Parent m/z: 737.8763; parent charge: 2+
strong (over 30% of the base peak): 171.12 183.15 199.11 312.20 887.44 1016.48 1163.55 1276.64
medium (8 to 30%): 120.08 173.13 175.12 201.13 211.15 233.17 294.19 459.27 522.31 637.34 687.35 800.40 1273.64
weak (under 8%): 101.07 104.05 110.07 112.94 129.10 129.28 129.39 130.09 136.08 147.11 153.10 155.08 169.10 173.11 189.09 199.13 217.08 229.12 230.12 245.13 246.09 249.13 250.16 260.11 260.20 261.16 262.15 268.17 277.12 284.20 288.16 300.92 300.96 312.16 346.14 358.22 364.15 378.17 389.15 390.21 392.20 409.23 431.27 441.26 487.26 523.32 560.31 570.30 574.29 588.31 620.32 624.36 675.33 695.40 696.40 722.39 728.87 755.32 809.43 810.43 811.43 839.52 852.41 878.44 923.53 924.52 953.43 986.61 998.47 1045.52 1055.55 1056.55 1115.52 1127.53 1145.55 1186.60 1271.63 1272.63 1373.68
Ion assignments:
ion	m/z
Imm-F	120.08
Imm-Y	136.08
a2	171.12
y1	175.12
int PI-28	183.15
int ES-28	189.09
b2	199.11
int DL-28	201.13
int PI	211.15
int ES	217.08
int DL	229.12
int IF-28	233.17
y2-17	245.13
int FE-28	249.13
int IF	261.16
y2	262.15
int FE	277.12
a3	284.20
b3-18	294.19
b3	312.20
int FES-18	346.14
int PIF	358.22
int FES	364.15
int IFE	390.21
y3-17	392.20
y3	409.23
a4	431.27
b4-18	441.26
b4	459.27
int PIFE	487.26
y4	522.31
a5	560.31
b5-18	570.30
int PIFES	574.29
b5	588.31
y5-17	620.32
y5	637.34
y11(2+)	687.35
precursor-18(2+)	728.87
y6	800.40
y7	887.44
b8	953.43
y8-18	998.47
y8	1016.48
y9-18	1145.55
y9	1163.55
y10	1276.64
y11	1373.68
Possible identities:
1) TPIFESYDLFSR - firm
Calculated monoisotopic mass: 1473.7140 Da | Mass error: +16.3 ppm | Intensity explained: 78% | Bonds covered: 11 of 11 | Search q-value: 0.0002 | From protein: Histidine--tRNA ligase (hisS, A0AAW8RCM8) | Location: 41-52 | Organism: Carnobacterium divergens | Order taken from the database: none

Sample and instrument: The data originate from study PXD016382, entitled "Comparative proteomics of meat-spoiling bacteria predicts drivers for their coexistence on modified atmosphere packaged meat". Conditions of this sample: material: bacterial cells; medium: meat simulation medium; time: exponential growth phase. Enzymatic digestion was performed using trypsin. The spectra come from Q Exactive HF-X, and fragmentation was by HCD.